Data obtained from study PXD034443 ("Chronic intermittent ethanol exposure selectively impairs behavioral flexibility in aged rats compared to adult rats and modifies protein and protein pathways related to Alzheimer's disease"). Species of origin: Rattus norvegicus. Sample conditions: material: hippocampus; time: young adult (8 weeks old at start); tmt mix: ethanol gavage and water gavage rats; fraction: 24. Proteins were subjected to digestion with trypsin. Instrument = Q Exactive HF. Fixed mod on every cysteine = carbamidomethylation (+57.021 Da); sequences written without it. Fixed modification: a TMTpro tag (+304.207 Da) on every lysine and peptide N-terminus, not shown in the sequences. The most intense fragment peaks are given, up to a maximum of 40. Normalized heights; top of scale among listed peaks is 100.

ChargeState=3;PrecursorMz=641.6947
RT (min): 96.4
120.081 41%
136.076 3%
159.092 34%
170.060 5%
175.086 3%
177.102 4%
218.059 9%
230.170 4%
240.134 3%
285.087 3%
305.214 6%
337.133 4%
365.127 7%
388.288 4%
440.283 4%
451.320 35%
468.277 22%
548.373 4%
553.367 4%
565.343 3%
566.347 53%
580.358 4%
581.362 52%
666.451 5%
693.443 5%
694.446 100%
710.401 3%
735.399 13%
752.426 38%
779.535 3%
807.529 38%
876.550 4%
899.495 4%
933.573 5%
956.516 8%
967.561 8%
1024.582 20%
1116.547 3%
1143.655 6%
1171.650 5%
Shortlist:
#1 YILICGFWDK (99%)
Mods: only the fixed ones | Explained intensity: 90% | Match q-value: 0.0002 | Protein: Neurobeachin (Nbea, A0A8I6AP41) | Protein positions: 2701-2710 | Order taken from the database: none
Identified fragments:
120.081 41% "immonium F"
136.076 3% "immonium Y"
159.092 34% "immonium W"
170.060 5% "unassigned"
175.086 3% "unassigned"
177.102 4% "unassigned"
218.059 9% "int CG"
230.170 4% "unassigned"
240.134 3% "unassigned"
285.087 3% "unassigned"
305.214 6% "whole tag"
337.133 4% "unassigned"
365.127 7% "int CGF"
388.288 4% "unassigned"
440.283 4% "a1"
451.320 35% "y1"
468.277 22% "b1"
548.373 4% "unassigned"
553.367 4% "a2"
565.343 3% "unassigned"
566.347 53% "y2"
580.358 4% "unassigned"
581.362 52% "b2"
666.451 5% "a3"
693.443 5% "unassigned"
694.446 100% "b3"
710.401 3% "unassigned"
735.399 13% "y3-NH3"
752.426 38% "y3"
779.535 3% "a4"
807.529 38% "b4"
876.550 4% "unassigned"
899.495 4% "y4"
933.573 5% "unassigned"
956.516 8% "y5"
967.561 8% "b5"
1024.582 20% "b6"
1116.547 3% "y6"
1143.655 6% "a7"
1171.650 5% "b7"